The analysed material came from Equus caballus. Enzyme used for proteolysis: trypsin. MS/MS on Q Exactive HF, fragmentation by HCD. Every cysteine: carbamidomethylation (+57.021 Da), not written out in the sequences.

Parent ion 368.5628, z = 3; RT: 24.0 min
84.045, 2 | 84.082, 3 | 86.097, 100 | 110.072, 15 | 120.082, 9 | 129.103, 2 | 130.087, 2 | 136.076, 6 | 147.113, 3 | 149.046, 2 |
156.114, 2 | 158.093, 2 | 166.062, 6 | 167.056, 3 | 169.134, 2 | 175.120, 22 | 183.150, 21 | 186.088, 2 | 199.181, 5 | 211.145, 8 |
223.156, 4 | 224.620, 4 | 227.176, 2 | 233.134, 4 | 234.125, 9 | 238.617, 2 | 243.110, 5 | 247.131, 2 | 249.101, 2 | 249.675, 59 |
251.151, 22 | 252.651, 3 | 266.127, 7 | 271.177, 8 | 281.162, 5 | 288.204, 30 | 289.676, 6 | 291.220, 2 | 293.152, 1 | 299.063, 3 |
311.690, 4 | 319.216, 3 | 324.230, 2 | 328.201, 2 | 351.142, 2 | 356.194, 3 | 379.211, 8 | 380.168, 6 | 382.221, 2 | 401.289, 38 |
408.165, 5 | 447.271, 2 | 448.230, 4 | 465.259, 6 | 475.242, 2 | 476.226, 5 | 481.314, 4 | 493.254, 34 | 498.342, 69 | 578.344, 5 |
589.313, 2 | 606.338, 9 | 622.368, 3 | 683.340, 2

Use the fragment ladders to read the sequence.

Converting the precursor at m/z 368.5628 (3+) to neutral mass gives 1102.667 Da.

From the C-terminus, the y series, with water plus one proton (19.018) as its origin:
y1 175.120: +156.102 = R
y2 288.204: +113.084 = L/I
y3 401.289: +113.085 = L/I
y4 498.342: +97.053 = P
Last y ion to MH+: 605.33 = an unresolved gap

Beginning at a proton (1.007), read the b ions from the N-terminus:
b2 251.151: +250.144 = perhaps H + L/I (order unknown)
b3 379.211: +128.060 = Q
b ion 493.254: +114.043 = tentatively N, or G + G
b ion 606.338: +113.084 = L/I

The steps fix [250.144 Da]Q[114.043 Da]LPLLR, where a mass stands for residues that they leave open. L stands for leucine or isoleucine, which have the same mass.

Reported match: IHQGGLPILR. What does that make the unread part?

IH accounts for the 250.144 gap (calc. 250.143).
GG accounts for the 114.043 gap (calc. 114.043).
Whole peptide: calculated 1102.661 Da, measured 1102.667.

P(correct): 0.99
Identified fragments:
ion	m/z
y1	175.120
y2	288.204
y3	401.289
y4	498.342
y4^2+	249.675
b2	251.151
b3	379.211
b5	493.254
b5^2+	247.131
b6	606.338
y1-17	158.093
y2-17	271.177
y4-17	481.314
b5-18	475.242
b5-17	476.226
b5-17^2+	238.617
b6-17	589.313
a2	223.156
a5	465.259
a6	578.344
LP-28 internal	183.150
QG internal	186.088
IL-28 internal	199.181
LP internal	211.145
IL internal	227.176
QGG internal	243.110
HQ internal	266.127
LPI internal	324.230
QGGL internal	356.194
HQGG internal	380.168
imm(Q-17)	84.045
imm(L/I)	86.097
imm(H)	110.072